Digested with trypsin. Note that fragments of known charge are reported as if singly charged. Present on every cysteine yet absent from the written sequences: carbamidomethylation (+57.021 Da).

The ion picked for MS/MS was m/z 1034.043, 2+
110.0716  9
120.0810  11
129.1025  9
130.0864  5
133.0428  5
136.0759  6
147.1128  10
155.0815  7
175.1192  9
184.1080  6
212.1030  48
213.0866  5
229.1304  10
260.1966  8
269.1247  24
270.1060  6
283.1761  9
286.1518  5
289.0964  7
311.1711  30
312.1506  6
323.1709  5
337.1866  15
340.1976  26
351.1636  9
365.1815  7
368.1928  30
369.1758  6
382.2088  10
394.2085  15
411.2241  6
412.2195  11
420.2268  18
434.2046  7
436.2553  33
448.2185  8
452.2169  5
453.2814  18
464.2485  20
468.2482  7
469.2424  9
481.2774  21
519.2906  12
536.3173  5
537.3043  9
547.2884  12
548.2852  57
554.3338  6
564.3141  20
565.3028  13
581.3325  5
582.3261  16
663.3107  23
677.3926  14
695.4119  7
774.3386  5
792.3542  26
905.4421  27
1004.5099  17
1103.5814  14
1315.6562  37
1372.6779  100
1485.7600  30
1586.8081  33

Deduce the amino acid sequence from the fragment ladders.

The precursor, m/z 1034.043 with charge state 2+, has neutral mass 2066.071 Da.

y series, C-terminal end first, starting from the mass of water plus a proton (19.018):
y1 147.1128: +128.0950 = K
y2 260.1966: +113.0838 = L/I
y3 420.2268: +160.0302 = C(+57.02)
y 548.2852: +128.0584 = a gap (could be Q, or A + G, in either order)
y 663.3107: +115.0255 = D
y 792.3542: +129.0435 = E
y 905.4421: +113.0879 = L/I
y 1004.5099: +99.0678 = V
y 1103.5814: +99.0715 = V
y 1315.6562: +212.0748 = a gap (could be D + P, in either order)
y 1372.6779: +57.0217 = G
y 1485.7600: +113.0821 = L/I
y 1586.8081: +101.0481 = T
Step from the final y ion to the whole peptide (MH+): 480.27 = a gap that this step does not resolve

b ladder from the N-terminus, baseline proton = 1.007:
b 382.2088: +381.2015 = a gap that this step does not resolve
b 481.2774: +99.0686 = V
b 582.3261: +101.0487 = T
b 695.4119: +113.0858 = L/I

What the steps support is {381.2015}VTLG{212.0748}VVLED{128.0584}CLK; they leave the rest open. L is written for L/I.

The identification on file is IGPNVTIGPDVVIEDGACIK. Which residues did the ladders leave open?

IGPN weighs 381.201, for the gap of 381.2015.
PD weighs 212.080, for the gap of 212.0748.
GA weighs 128.059, for the gap of 128.0584.
The whole peptide comes to 2066.072 Da, against 2066.071 measured.

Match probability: 99%
Marked peaks: [(129.1025, "y1-H2O"), (130.0864, "y1-NH3"), (133.0428, "immonium C(cam)"), (147.1128, "y1"), (155.0815, "internal-GP"), (184.1080, "internal-PN-CO"), (212.1030, "internal-PN"), (213.0866, "internal-PD"), (260.1966, "y2"), (269.1247, "internal-GPN"), (270.1060, "internal-GPD"), (289.0964, "internal-GAC"), (311.1711, "internal-PNV"), (365.1815, "b4-NH3"), (368.1928, "internal-GPNV"), (369.1758, "internal-GPDV"), (382.2088, "b4"), (411.2241, "internal-PDVV"), (412.2195, "internal-PNVT"), (420.2268, "y3"), (453.2814, "a5"), (464.2485, "b5-NH3"), (481.2774, "b5"), (548.2852, "y5"), (554.3338, "a6"), (564.3141, "b6-H2O"), (565.3028, "b6-NH3"), (582.3261, "b6"), (663.3107, "y6"), (677.3926, "b7-H2O"), (695.4119, "b7"), (774.3386, "y7-H2O"), (792.3542, "y7"), (905.4421, "y8"), (1004.5099, "y9"), (1103.5814, "y10"), (1315.6562, "y12"), (1372.6779, "y13"), (1485.7600, "y14"), (1586.8081, "y15")]